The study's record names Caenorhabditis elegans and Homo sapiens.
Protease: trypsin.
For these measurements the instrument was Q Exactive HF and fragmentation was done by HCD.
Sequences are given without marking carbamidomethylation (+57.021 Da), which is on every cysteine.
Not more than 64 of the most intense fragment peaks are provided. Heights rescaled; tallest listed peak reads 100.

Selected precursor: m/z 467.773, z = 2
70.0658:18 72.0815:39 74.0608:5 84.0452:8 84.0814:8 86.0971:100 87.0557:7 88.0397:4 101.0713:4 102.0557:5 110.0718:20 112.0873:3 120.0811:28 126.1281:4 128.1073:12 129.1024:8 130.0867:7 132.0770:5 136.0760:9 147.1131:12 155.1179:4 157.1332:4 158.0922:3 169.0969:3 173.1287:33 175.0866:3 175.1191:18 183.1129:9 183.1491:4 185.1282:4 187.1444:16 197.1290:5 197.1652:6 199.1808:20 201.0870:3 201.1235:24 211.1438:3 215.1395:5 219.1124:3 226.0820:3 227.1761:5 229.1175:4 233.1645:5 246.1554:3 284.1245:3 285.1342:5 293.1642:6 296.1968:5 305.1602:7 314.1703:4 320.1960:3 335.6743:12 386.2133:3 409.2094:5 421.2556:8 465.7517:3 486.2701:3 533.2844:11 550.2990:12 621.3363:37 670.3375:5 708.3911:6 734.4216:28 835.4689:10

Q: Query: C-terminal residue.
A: Arginine, R.

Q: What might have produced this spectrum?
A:
1. VTIAEVFR	0.99

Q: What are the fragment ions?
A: imm L/I at 86.0971, imm V at 72.0815, y5+ at 621.3363, a2+ at 173.1287, imm F at 120.0811, y6+ at 734.4216, b2+ at 201.1235, y1+ at 175.1191, TI-CO internal at 187.1444, y4+ at 550.2990, y7+ at 835.4689, b2-H2O+ at 183.1129, y3+ at 421.2556, imm E-H2O at 84.0452, y2-NH3+ at 305.1602, b3-H2O+ at 296.1968, imm T at 74.0608, imm E at 102.0557, TI-H2O internal at 197.1290, TI internal at 215.1395, IA-CO internal at 157.1332, IA internal at 185.1282, EV internal at 229.1175, IAE internal at 314.1703, imm R-NH3 at 112.0873, AE internal at 201.0870, y1-NH3+ at 158.0922